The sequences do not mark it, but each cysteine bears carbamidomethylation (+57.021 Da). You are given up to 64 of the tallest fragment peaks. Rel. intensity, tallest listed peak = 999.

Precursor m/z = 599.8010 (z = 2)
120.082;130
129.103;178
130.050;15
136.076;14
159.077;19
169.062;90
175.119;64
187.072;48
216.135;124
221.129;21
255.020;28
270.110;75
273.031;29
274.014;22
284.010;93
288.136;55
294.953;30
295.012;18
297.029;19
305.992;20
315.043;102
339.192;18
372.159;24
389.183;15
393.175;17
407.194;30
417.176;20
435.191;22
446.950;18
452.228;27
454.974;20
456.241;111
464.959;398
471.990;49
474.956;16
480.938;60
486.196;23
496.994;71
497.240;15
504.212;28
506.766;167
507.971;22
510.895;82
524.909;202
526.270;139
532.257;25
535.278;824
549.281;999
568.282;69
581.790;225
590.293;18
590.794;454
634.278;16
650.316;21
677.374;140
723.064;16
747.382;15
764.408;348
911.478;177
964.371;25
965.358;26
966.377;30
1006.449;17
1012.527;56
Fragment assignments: 120.082 immonium F; 136.076 immonium Y; 159.077 a2; 169.062 b2-H2O; 175.119 y1; 187.072 b2; 216.135 internal-SK; 270.110 b3-H2O; 339.192 y6++; 407.194 a4; 417.176 b4-H2O; 435.191 b4; 452.228 y4; 456.241 y8++; 504.212 b5-H2O; 506.766 y9++; 526.270 y10-H2O++; 532.257 y5-NH3; 535.278 y10++; 549.281 y5; 590.794 precursor-H2O++; 650.316 b6; 677.374 y6; 764.408 y7; 911.478 y8; 1012.527 y9
Interpretation: Q[Deamidated]GTFSKPGGYR, very high
Molecular formula: C53H79N15O17
Theoretical neutral mass: 1197.5778 Da
Mass error: +8.0 ppm
Explained intensity: 66%

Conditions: The specimen is from Homo sapiens. Digestion enzyme: trypsin. Fragmentation mode: HCD.